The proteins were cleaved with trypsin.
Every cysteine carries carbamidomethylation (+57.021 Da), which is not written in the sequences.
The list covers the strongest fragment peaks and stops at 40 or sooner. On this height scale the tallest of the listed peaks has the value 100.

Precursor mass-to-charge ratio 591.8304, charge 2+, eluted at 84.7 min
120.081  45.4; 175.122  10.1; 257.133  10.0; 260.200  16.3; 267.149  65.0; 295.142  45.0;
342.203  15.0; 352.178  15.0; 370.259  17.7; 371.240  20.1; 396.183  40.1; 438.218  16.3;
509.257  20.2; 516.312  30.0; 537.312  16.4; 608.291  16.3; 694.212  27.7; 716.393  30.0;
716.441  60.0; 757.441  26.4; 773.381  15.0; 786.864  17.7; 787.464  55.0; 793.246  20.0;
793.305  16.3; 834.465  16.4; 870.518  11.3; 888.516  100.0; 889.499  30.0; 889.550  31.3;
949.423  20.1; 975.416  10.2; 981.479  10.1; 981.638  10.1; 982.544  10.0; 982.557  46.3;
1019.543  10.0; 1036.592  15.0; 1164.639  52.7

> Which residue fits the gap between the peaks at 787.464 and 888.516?
A gap of 101.052 fits threonine (T), residue mass 101.048.

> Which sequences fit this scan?
FFTASIQQLK - 99%

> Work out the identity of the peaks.
mz,ion
120.08,immonium F
260.20,y2
267.15,a2
295.14,b2
516.31,y4
716.44,y6
787.46,y7
870.52,y8-H2O
888.52,y8

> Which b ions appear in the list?
b2.